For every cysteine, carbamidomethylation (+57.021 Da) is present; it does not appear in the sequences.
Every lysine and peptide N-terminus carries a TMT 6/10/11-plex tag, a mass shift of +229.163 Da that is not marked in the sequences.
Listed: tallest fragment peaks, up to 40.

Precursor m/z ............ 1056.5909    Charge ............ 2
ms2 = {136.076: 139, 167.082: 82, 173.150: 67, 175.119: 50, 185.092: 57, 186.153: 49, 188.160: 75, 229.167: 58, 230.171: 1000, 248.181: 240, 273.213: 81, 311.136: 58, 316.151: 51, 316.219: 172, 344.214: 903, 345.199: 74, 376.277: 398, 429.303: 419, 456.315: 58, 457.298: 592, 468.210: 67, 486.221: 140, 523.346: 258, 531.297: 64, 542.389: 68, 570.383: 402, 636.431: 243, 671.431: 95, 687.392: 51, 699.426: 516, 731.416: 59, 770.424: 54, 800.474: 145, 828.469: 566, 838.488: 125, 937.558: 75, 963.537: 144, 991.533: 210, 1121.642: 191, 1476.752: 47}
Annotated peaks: immonium Y 136.076; internal PS-H2O 167.082; internal PS 185.092; whole tag 230.171; internal SDI 316.151; a1 316.219; b1 344.214; y1 376.277; a2 429.303; b2 457.298; internal PSVSD 486.221; y2 523.346; a3 542.389; b3 570.383; y3 636.431; a4 671.431; b4 699.426; a5 800.474; b5 828.469; y5 838.488; y6 937.558; a6 963.537; b6 991.533; y8 1121.642; b11 1476.752
Peptide: NILEEYPSVSDIFK (0.99)
PTMs: only the fixed ones
Precursor error: +5.5 ppm
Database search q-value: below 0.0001
From protein: Sacsin (Sacs, Q9JLC8)
Protein positions: 1468-1481
Organism: Mus musculus
Neutral mass: 2111.167 Da

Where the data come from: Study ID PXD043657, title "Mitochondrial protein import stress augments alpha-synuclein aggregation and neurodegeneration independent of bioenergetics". The analysed material came from Mus musculus. Experimental condition: material: spinal cord, Triton X-100 insoluble fraction; extract: 0.5% Triton X-100 insoluble fraction. The protease here was trypsin. Data acquired on Orbitrap Fusion Lumos.